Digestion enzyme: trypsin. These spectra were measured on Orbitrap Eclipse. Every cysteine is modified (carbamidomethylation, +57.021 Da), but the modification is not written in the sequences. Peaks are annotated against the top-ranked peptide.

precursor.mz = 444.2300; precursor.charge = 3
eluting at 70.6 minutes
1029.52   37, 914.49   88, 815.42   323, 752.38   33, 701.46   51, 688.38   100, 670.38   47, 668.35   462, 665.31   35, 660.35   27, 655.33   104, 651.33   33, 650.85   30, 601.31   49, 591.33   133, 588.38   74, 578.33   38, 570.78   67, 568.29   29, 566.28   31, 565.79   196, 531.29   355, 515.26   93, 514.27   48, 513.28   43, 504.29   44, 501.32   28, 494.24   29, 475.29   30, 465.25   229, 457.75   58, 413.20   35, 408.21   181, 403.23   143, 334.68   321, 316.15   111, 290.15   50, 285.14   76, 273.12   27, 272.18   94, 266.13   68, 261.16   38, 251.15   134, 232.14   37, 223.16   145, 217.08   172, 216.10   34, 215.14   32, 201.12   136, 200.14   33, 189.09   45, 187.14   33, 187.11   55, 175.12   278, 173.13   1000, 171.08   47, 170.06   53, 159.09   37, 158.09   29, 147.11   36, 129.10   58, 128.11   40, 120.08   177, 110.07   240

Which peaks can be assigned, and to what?
imm H 110.07, imm F 120.08, y1-17 158.09, a2 173.13, y1 175.12, internal-LT-28 187.14, internal-TD-28 189.09, b2 201.12, internal-LT 215.14, internal-TD 217.08, internal-HQ 266.13, y2-17 273.12, internal-FH 285.14, y2 290.15, internal-TDV 316.15, y5^2+ 334.68, y3 403.23, y6^2+ 408.21, internal-FHQ 413.20, y7^2+ 457.75, internal-HQID 494.24, y4-18 513.28, y4-17 514.27, y8^2+ 515.26, y4 531.29, y9^2+ 565.79, y5-17 651.33, y5 668.35, y6 815.42, y7 914.49, y8 1029.52

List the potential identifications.
- SLTDVFHQIDR	confident

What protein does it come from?
Protein phosphatase 2C domain-containing protein (TGME49_236260, S8ETD0), residues 534 to 544.

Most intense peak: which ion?
The peak at m/z 173.13 is the ion a2, which here means the first 2 residues (SL), charge 1+, minus CO.

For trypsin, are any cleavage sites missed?
No missed sites.

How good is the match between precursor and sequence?
The calculated m/z is 444.2298, so the error is +0.3 ppm.